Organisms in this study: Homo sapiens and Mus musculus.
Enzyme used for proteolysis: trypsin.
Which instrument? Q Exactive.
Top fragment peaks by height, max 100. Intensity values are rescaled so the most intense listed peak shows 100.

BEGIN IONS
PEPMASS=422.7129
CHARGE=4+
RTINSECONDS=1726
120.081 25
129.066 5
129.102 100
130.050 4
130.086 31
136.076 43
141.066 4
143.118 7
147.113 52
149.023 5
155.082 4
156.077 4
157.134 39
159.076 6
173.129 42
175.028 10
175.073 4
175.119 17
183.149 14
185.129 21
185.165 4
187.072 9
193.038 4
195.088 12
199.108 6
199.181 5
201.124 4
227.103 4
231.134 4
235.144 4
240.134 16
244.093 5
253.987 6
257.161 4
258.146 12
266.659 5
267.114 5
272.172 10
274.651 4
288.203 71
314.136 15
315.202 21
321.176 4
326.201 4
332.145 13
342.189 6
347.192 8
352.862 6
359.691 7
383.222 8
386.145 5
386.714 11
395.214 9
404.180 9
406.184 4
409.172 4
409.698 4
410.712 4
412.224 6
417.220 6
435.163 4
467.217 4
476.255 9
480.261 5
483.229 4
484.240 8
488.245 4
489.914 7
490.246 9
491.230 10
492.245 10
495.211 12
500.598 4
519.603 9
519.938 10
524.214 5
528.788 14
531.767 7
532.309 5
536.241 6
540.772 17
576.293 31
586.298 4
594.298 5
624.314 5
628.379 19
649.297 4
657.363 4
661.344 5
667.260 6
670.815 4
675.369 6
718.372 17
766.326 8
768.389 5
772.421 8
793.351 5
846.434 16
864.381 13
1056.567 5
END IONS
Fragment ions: 129.10 (y1-H2O), 130.09 (y1-NH3), 147.11 (y1), 257.16 (y2-H2O), 258.15 (y2-NH3), 266.66 (y4^2+), 352.86 (y10^3+), 359.69 (y6^2+), 395.21 (y7^2+), 480.26 (y9^2+), 500.60 (y14^3+), 519.60 (y15^3+), 519.94 (y15^3+ 13C), 528.79 (y10^2+), 532.31 (y4), 657.36 (y12^2+), 718.37 (y6), 846.43 (y8), 1056.57 (y10)
Top hit: MGGEEKPIGAGEEKQK (prob. 0.99)
Calculated monoisotopic mass: 1686.8247 Da
Mass error: -1.3 ppm
Bonds covered: 10 of 15
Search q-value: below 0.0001
Species: Homo sapiens